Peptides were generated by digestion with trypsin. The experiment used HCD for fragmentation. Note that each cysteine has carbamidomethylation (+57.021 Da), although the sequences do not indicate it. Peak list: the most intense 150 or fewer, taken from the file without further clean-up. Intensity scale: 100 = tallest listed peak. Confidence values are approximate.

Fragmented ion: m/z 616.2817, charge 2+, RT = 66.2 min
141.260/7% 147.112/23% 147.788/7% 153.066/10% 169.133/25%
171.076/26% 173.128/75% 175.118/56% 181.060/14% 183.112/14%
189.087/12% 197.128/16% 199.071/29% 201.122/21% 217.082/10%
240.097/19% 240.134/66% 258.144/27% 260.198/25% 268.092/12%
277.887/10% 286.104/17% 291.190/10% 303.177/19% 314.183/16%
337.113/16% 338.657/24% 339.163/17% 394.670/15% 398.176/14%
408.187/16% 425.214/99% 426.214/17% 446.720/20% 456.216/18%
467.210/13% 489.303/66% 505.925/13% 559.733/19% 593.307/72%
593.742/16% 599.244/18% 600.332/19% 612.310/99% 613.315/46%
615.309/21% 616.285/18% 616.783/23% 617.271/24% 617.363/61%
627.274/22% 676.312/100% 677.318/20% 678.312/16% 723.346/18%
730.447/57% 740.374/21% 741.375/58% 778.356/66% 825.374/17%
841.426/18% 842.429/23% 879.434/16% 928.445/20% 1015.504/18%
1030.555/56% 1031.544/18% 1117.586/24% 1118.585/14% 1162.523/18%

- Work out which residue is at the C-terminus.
  Residue: lysine (K).

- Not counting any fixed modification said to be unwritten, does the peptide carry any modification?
  No, there is none to report.

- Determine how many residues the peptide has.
  Peptide length = 11 residues.

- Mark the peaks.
  147.112 → y1 +K
593.307 → y5
740.374 → y6 +F
841.426 → y7 +T
928.445 → y8 +S
1015.504 → y9 +S
217.082 → b2 +ES
258.144 → y2-NH3
723.346 → y6-NH3
456.216 → y8-NH3 2+
199.071 → b2-H2O
286.104 → b3-H2O
189.087 → a2
616.285 → precursor 2+
616.783 → precursor 2+ isotope

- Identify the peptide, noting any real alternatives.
  ESSSTFGFNQK (prob. 0.99)
Looks chimeric with: LSGNEIQGATLK/2 at m/z 615.84, with b2 201.122, y2 260.198, y5 489.303, y6 617.363, y7 730.447, y10 1030.555, y11 1117.586